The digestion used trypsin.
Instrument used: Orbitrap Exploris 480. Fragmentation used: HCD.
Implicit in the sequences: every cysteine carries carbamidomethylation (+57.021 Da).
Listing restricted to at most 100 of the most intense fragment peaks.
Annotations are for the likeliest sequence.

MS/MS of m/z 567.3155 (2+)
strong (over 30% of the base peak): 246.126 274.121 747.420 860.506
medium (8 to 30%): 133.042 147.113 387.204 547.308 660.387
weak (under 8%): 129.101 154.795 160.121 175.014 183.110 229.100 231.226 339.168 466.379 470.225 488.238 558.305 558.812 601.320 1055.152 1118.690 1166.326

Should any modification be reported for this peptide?
None to report.

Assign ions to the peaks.
mz,ion
129.101,y_1-H2O
133.042,a_1
147.113,y_1
246.126,a_2
274.121,b_2
387.204,b_3
547.308,y_5
558.305,precursor-H2O^2
660.387,y_6
747.420,y_7
860.506,y_8

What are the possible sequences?
CLISLESALK (99%)

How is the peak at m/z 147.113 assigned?
m/z 147.113 is identified as y_1, representing the last residue (K), charge 1+.

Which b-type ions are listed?
b2 and b3.